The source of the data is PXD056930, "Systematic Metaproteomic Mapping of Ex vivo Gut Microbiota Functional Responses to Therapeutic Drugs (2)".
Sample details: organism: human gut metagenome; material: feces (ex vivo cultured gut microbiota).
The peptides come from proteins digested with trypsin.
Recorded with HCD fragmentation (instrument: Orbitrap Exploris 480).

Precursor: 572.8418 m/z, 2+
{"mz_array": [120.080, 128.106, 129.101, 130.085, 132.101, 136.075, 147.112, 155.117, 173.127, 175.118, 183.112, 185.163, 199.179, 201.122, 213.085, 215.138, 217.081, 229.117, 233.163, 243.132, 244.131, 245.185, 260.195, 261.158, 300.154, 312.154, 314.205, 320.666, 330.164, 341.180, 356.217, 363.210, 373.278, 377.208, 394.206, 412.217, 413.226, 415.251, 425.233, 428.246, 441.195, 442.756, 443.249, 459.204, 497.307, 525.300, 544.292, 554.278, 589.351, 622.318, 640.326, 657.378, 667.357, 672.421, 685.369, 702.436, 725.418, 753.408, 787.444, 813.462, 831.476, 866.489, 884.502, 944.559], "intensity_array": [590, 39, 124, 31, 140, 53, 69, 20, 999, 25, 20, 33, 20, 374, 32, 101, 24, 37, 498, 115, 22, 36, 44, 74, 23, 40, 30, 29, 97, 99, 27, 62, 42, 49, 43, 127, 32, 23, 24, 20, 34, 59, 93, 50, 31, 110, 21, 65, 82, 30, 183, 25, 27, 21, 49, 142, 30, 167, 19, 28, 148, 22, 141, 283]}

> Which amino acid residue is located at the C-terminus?
Lysine, written K.

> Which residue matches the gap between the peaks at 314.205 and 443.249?
Difference 129.044, in line with glutamate (E) (residue mass 129.043).

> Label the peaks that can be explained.
173.13 is a2; 201.12 is b2; 944.56 is y8; 831.48 is y7; 702.44 is y6; 129.10 is y1-H2O; 330.16 is internal-EIS; 443.25 is b4; 589.35 is y5; 147.11 is y1; 459.20 is internal-EISE; 260.20 is y2; 373.28 is y3; 312.15 is internal-EIS-H2O; 130.09 is y1-NH3; 314.21 is b3; 813.46 is y7-H2O; 356.22 is internal-LEI; 425.23 is b4-H2O; 415.25 is a4; 183.11 is b2-H2O

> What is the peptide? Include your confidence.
{"TVLEISELIK": 0.99}

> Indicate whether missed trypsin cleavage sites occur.
No missed sites.